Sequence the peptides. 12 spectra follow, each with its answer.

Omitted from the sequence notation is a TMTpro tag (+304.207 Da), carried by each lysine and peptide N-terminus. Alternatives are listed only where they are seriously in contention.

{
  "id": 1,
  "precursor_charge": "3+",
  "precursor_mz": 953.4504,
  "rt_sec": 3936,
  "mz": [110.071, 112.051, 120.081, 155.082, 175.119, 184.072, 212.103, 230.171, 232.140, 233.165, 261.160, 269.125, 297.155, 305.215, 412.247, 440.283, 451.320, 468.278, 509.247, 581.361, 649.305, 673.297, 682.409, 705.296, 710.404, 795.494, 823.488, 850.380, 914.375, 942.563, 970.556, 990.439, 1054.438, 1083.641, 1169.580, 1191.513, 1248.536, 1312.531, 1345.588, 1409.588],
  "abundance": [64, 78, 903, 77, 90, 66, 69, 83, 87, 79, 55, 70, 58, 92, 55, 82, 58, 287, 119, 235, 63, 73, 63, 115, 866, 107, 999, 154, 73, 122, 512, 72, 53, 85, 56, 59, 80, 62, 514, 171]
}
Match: YIELFLNSTPGGGSGM[+15.9949]GGSGM[+15.9949]GGYGR
Conf.: probable
Precursor error: -1.5 ppm
Intensity explained: 80%
Source protein: Heterogeneous nuclear ribonucleoprotein H3 (HNRNPH3, P31942)
Protein positions: 262-287
Order taken from the database: N7-M16, G17-M21, G22-Y24
Assigned peaks: 823.488 b4, 120.081 imm F, 710.404 b3, 970.556 b5, 468.278 b1, 581.361 b2, 1409.588 y17-CH4SO, 850.380 y10-CH4SO, 942.563 a5, 509.247 y5, 795.494 a4, 305.215 intact tag, 175.119 y1, 232.140 y2, 1083.641 b6, 440.283 a1, 233.165 int LF-CO, 155.082 int PG, 914.375 y10, 269.125 int PGGG, 212.103 int PGG, 682.409 a3, 649.305 y7-CH4SO, 1312.531 y16-CH4SO, 261.160 int LF, 1054.438 y12-CH4SO

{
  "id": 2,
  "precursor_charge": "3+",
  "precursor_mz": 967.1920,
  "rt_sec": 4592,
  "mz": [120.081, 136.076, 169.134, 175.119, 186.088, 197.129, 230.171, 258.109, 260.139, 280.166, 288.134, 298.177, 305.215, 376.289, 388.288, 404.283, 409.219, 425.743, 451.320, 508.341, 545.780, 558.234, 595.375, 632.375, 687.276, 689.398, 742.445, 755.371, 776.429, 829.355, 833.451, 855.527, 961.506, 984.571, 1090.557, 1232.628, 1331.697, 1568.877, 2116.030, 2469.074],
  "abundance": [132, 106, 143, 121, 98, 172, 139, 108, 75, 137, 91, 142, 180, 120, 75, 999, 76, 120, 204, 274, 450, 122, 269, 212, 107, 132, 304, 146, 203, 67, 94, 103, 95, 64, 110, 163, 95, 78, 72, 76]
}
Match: VPMGSGQEAAVPVTWTEIFSGK
Conf.: confident
Precursor error: +3.3 ppm
Intensity explained: 76%
Source protein: Tyrosine-protein phosphatase non-receptor type 23 (PTPN23, Q9H3S7)
Protein positions: 82-103
Order taken from the database: P2-M3, P12-T16
Assigned peaks: 404.283 b1, 742.445 y4, 508.341 y2, 595.375 y3, 632.375 b3, 451.320 y1, 776.429 b5, 305.215 intact tag, 197.129 int VP, 1232.628 b10, 169.134 int VP-CO, 298.177 int PVT, 280.166 int PVT-H2O, 689.398 b4, 120.081 imm F, 558.234 int PMGSGQ, 376.289 a1, 1090.557 b8, 258.109 int QE, 855.527 y5, 186.088 int GQ, 961.506 b7, 1331.697 b11, 833.451 b6, 288.134 int TW, 1568.877 y11, 260.139 int TW-CO, 984.571 y6

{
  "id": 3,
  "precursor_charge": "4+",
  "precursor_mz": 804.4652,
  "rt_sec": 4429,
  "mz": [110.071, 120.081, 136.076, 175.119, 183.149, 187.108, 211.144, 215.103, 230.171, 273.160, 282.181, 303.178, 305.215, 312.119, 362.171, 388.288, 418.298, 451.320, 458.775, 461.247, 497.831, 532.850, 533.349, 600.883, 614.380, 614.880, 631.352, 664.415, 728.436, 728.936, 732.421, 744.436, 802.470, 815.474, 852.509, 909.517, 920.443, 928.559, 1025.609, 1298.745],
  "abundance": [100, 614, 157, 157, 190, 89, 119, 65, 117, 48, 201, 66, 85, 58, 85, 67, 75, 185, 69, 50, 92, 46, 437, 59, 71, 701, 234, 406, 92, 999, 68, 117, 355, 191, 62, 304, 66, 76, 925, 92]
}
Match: SKGIAYVEFVDVSSVPLAIGLTGQR
Conf.: confident
Precursor error: +1.8 ppm
Intensity explained: 85%
Source protein: RNA-binding protein 39 (RBM39, Q14498)
Protein positions: 193-217
Order taken from the database: S1-I4, V10-D11, S13-V15, G20-L21, T22-G23
Assigned peaks: 728.936 b8++, 1025.609 y10, 614.880 b6++, 120.081 imm F, 533.349 b5++, 664.415 b7++, 802.470 b9++, 909.517 b11++, 631.352 y6, 282.181 int PLA, 815.474 y8, 183.149 int PL-CO, 175.119 y1, 136.076 imm Y, 211.144 int PL, 744.436 y7, 497.831 b4++, 1298.745 y13, 187.108 int VS, 305.215 intact tag, 362.171 int FVD, 928.559 y9, 303.178 y2, 215.103 int VD, 461.247 y4

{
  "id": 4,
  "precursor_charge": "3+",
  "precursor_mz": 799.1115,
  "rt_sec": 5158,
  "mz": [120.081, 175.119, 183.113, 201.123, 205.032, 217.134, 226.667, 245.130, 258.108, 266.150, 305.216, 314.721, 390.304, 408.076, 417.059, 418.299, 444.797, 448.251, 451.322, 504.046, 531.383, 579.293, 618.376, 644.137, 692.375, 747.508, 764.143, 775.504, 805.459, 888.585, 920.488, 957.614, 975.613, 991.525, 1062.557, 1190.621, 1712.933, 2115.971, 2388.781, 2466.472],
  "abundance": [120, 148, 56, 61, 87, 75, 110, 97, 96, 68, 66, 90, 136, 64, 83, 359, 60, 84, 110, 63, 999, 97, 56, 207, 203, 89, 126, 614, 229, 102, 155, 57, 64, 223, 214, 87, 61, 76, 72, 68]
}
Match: ILPFLSTEQAADILMTTAR
Conf.: confident
Precursor error: -1.1 ppm
Intensity explained: 76%
Source protein: Protein PAT1 homolog 1 (PATL1, Q86TB9)
Protein positions: 600-618
Order taken from the database: P3-F4, T7-E8, T16-A18
Assigned peaks: 531.383 b2, 775.504 b4, 418.299 b1, 805.459 y7, 991.525 y9, 1062.557 y10, 692.375 y6, 920.488 y8, 175.119 y1, 390.304 a1, 120.081 imm F, 888.585 b5, 245.130 int PF, 579.293 y5, 258.108 int EQ, 747.508 a4, 1190.621 y11, 448.251 y4, 217.134 int PF-CO, 305.216 intact tag, 975.613 b6, 201.123 int LS, 957.614 b6-H2O, 183.113 int LS-H2O

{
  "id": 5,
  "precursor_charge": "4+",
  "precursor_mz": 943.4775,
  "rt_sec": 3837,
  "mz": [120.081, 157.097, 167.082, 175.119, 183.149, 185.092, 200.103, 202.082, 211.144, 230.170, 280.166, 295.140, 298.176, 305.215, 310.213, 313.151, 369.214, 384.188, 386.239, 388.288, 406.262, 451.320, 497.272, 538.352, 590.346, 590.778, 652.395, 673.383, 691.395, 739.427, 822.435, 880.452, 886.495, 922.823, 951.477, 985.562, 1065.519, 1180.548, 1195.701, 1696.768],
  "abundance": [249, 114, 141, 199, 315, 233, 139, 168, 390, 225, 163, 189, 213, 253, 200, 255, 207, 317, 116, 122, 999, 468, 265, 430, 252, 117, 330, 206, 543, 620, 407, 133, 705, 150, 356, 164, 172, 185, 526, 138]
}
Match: TPSTMENDSSNLDPSQAPSLAQPLVFSNSK
Conf.: confident
Precursor error: -4.2 ppm
Intensity explained: 91%
Source protein: Ubiquitin-associated protein 2-like (UBAP2L, Q14157)
Protein positions: 291-320
Order taken from the database: P2-S3, S9-D13, P14-Q22, P23-L24
Assigned peaks: 406.262 b1, 886.495 y5, 739.427 y4, 691.395 b4, 1195.701 y8, 451.320 y1, 538.352 y2, 822.435 b5, 211.144 int PL, 951.477 b6, 652.395 y3, 384.188 int PSQA, 183.149 int PL-CO, 497.272 int PSLAQ, 313.151 int PSQ, 305.215 intact tag, 590.346 b3, 120.081 imm F, 185.092 int PS, 298.176 int PSL, 369.214 int APSL, 673.383 b4-H2O, 310.213 int PLV, 295.140 int PSQ-H2O, 1180.548 b8, 1065.519 b7, 202.082 int SN, 985.562 y6, 280.166 int PSL-H2O, 167.082 int PS-H2O, 200.103 int QA, 1696.768 b13, 157.097 int PS-CO

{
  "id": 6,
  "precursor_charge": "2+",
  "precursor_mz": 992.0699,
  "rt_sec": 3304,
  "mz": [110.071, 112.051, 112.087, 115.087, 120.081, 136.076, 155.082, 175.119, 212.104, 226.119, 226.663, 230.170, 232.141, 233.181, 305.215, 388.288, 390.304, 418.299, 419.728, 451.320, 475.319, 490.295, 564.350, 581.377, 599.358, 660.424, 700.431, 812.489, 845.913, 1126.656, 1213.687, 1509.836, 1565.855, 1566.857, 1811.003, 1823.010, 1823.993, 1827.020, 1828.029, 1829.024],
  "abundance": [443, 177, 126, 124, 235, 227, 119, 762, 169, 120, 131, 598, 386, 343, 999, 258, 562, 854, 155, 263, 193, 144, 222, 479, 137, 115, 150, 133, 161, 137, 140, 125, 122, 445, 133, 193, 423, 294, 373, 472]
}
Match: LGPQASSQVVMPPLVR
Conf.: probable
Precursor error: -2.8 ppm
Intensity explained: 38%
Source protein: Transcriptional repressor p66-alpha (GATAD2A, Q86YP4)
Protein positions: 234-249
Order taken from the database: P3-Q4, A5-M11, P12-V15
Assigned peaks: 305.215 intact tag, 418.299 b1, 175.119 y1, 390.304 a1, 581.377 y5, 564.350 y5-NH3, 475.319 b2, 700.431 b4, 112.087 imm R-NH3, 1565.855 y15

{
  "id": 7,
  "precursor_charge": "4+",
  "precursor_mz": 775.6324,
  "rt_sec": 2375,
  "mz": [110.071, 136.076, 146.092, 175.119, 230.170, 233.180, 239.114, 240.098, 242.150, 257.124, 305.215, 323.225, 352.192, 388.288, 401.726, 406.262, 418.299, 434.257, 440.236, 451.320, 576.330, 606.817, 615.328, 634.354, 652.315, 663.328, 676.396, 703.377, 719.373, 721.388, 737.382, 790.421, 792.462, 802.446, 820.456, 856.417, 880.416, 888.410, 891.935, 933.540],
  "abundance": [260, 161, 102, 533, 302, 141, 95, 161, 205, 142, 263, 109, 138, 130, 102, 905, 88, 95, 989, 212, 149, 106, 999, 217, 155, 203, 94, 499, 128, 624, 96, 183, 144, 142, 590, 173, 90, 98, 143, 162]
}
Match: TPMSVLQQAGGSM[+15.9949]M[+15.9949]DGPGPRIPDHQR
Conf.: probable
Precursor error: -0.5 ppm
Intensity explained: 68%
Source protein: Serine/arginine repetitive matrix protein 2 (SRRM2, Q9UQ35)
Protein positions: 2144-2169
Order taken from the database: P2-M3, Q7-D15, G16-I21, P22-D23, H24-Q25
Assigned peaks: 615.328 y11++, 440.236 y3, 406.262 b1, 721.388 b4, 820.456 b5, 175.119 y1, 703.377 b4-H2O, 305.215 intact tag, 110.071 imm H, 634.354 b3, 242.150 int LQ, 933.540 b6, 652.315 y5, 792.462 a5, 802.446 b5-H2O, 257.124 int QQ, 606.817 y11-NH3++

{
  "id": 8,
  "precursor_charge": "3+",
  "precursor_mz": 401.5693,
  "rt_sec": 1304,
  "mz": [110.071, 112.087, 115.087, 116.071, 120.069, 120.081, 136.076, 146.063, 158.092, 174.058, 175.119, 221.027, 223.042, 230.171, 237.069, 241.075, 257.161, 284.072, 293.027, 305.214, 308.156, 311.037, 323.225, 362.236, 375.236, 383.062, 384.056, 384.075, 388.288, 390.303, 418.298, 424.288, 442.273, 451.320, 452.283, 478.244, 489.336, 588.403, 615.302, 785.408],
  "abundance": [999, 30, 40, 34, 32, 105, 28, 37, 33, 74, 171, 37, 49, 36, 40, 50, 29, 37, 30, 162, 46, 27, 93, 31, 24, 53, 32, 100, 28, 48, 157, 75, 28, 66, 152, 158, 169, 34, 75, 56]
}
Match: IAVHCTVR
Conf.: confident
Precursor error: -5.4 ppm
Intensity explained: 64%
Source protein: Large ribosomal subunit protein uL5 (RPL11, P62913)
Protein positions: 68-75
Order taken from the database: T6-V7
Assigned peaks: 110.071 imm H, 175.119 y1, 489.336 b2, 305.214 intact tag, 478.244 y4, 418.298 b1, 615.302 y5, 785.408 y7, 241.075 int HC, 390.303 a1, 308.156 y5++, 588.403 b3, 158.092 y1-NH3, 112.087 imm R-NH3, 257.161 y2-NH3, 375.236 y3

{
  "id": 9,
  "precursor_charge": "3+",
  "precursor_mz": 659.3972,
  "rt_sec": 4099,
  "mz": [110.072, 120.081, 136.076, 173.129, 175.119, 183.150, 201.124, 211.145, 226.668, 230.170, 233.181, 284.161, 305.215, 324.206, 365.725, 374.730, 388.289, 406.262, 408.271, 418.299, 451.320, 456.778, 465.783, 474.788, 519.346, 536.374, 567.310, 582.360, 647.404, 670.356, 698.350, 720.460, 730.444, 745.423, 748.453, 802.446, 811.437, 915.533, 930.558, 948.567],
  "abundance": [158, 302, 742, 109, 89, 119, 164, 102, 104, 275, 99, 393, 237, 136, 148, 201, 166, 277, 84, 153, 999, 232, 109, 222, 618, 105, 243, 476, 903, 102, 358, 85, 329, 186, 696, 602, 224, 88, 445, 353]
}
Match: TLQTISLLGYMK
Conf.: confident
Precursor error: +1.2 ppm
Intensity explained: 64%
Source protein: SWI/SNF-related matrix-associated actin-dependent regulator of chromatin subfamily A member 5 (SMARCA5, O60264)
Protein positions: 212-223
Order taken from the database: I5-S6
Assigned peaks: 451.320 y1, 647.404 b3, 136.076 imm Y, 748.453 b4, 519.346 b2, 802.446 y4, 582.360 y2, 930.558 b6-H2O, 948.567 b6, 730.444 b4-H2O, 406.262 b1, 305.215 intact tag, 745.423 y3, 201.124 int IS, 173.129 int IS-CO, 915.533 y5, 720.460 a4

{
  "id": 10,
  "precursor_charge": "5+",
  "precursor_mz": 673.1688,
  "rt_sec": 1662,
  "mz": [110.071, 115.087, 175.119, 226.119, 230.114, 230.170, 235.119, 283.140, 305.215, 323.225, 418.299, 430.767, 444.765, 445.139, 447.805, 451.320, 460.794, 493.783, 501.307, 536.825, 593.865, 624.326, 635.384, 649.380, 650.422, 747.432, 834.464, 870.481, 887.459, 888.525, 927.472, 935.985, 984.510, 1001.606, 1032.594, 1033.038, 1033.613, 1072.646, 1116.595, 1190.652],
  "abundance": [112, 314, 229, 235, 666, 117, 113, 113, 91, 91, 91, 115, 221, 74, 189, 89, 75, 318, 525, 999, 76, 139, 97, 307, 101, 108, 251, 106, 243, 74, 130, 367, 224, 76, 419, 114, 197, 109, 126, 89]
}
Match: RGAEGILAPQPPPPQQHQERPGAAAIGSAR
Conf.: probable
Precursor error: -0.3 ppm
Intensity explained: 53%
Source protein: Ataxin-2-like protein (ATXN2L, Q8WWM7)
Protein positions: 71-100
Order taken from the database: R1-I6, P9-Q10, P14-R20, P21-A29
Assigned peaks: 536.825 b8++, 501.307 b7++, 935.985 y18++, 649.380 b10++, 887.459 y17++, 226.119 int PQ, 175.119 y1, 984.510 y19++, 444.765 b6++, 624.326 y18+++, 927.472 y18-NH3++, 1033.038 y20++, 110.071 imm H, 1072.646 b8, 870.481 y10, 305.215 intact tag, 1001.606 b7, 888.525 b6

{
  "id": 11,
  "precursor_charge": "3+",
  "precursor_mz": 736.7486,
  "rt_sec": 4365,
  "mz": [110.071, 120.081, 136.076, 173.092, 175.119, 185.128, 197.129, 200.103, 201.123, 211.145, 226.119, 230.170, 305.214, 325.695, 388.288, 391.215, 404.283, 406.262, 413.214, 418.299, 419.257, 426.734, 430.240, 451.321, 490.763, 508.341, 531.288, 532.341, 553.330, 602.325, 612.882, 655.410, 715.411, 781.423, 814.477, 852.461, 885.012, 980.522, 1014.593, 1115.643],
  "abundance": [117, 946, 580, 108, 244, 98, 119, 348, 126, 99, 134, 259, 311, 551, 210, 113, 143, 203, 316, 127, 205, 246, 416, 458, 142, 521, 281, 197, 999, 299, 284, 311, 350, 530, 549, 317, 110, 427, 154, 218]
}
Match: TFPMAQLTSIVIATPGTR
Conf.: confident
Precursor error: -3.1 ppm
Intensity explained: 60%
Source protein: PHD finger protein 21A (PHF21A, Q96BD5)
Protein positions: 297-314
Order taken from the database: P3-M4, S9-I10, P15-T17
Assigned peaks: 553.330 b2, 120.081 imm F, 814.477 y8, 781.423 b4, 980.522 b6, 430.240 y4, 715.411 y7, 200.103 int AQ, 852.461 b5, 413.214 y4-NH3, 305.214 intact tag, 602.325 y6, 531.288 y5, 175.119 y1, 1115.643 y11, 406.262 b1, 1014.593 y10, 201.123 int SI, 173.092 int AT, 185.128 int IA

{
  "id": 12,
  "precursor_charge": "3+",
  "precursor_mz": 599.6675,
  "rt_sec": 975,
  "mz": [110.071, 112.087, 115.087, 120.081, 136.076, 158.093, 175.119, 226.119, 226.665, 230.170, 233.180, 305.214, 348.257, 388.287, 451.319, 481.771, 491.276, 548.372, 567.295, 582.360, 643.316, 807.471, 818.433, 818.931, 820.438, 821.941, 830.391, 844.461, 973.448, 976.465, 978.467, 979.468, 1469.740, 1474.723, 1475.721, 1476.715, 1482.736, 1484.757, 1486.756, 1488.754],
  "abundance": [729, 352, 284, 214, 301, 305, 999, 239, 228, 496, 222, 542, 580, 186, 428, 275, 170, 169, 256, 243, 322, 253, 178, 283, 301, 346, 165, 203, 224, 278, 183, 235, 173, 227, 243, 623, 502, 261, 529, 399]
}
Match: GGTRGQEPQMK
Conf.: probable
Precursor error: -3.0 ppm
Intensity explained: 15%
Source protein: Transcription factor BTF3 (BTF3, P20290)
Protein positions: 36-46
Order taken from the database: G1-E7, P8-Q9
Assigned peaks: 305.214 intact tag, 451.319 y1, 112.087 imm R-NH3, 807.471 y4, 582.360 y2, 844.461 b6-NH3

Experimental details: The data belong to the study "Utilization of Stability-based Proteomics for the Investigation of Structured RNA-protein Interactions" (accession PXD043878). This sample is of Homo sapiens origin. Sample details: strain: LNCaP; material: nuclear lysate. Digested with trypsin. Measured on Orbitrap Exploris 480 (HCD).